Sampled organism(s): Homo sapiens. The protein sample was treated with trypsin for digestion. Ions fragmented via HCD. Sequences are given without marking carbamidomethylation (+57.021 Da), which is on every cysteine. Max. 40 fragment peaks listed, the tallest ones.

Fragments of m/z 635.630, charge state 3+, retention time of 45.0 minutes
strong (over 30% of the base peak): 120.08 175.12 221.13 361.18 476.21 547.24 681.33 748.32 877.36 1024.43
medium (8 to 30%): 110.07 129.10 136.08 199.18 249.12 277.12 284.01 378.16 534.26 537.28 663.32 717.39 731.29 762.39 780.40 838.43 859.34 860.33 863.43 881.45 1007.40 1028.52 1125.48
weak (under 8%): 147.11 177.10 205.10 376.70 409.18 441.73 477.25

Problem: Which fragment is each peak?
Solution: 120.08 immonium F; 175.12 y1; 177.10 GF-CO internal; 205.10 GF internal; 221.13 TF-CO internal; 249.12 TF internal; 277.12 FE internal; 361.18 y3; 378.16 TFE internal; 409.18 GFGF internal; 476.21 y4; 477.25 b5; 534.26 b6; 547.24 y5; 663.32 b7-H2O; 681.33 b7; 731.29 y7-NH3; 748.32 y7; 762.39 b8-H2O; 780.40 b8; 859.34 y8-H2O; 860.33 y8-NH3; 863.43 b9-H2O; 877.36 y8; 881.45 b9; 1007.40 y9-NH3; 1024.43 y9; 1028.52 b10; 1125.48 y10

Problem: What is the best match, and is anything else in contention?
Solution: GSKGFGFVTFENSADADR
Confidence: 99%

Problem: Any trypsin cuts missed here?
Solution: Missed cleavage count: 1; located after K3.